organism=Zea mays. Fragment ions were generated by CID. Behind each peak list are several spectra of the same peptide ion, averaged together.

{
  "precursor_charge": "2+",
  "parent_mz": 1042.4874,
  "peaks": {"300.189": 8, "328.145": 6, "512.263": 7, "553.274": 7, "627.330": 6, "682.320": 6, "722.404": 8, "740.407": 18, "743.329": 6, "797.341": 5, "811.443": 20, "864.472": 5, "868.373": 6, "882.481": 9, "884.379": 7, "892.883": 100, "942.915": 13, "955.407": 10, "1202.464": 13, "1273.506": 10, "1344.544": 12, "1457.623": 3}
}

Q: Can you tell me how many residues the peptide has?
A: It has 19 residues.

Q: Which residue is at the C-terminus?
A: Lysine, symbol K.

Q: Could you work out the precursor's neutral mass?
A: 2082.960 Da, found by subtracting 1.00728 from the m/z and multiplying the difference by 2.

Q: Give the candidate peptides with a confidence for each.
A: SLVPETLAAC[+57.0215]SSADEFMQK - 0.99

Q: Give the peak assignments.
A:
ion	m/z
y4	553.274
y5	682.320
y6	797.341
y7	868.373
y8	955.407
y10	1202.464
y11	1273.506
y12	1344.544
y13	1457.623
y16++	892.883
b3	300.189
b6	627.330
b7	740.407
b8	811.443
b9	882.481
y16-NH3++	884.379
b7-H2O	722.404
b9-H2O	864.472
PET internal	328.145
PETLA internal	512.263

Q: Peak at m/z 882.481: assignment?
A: Peak at m/z 882.481, assigned b9: the first 9 residues (SLVPETLAA), charge 1+.

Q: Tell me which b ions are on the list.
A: b3, b6, b7, b8 and b9.

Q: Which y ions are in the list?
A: y4, y5, y6, y7, y8, y10, y11, y12, y13 and y16.

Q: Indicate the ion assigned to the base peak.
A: The peak at m/z 892.883 comes from y16++, that is, the last 16 residues (PETLAACSSADEFMQK), charge 2+.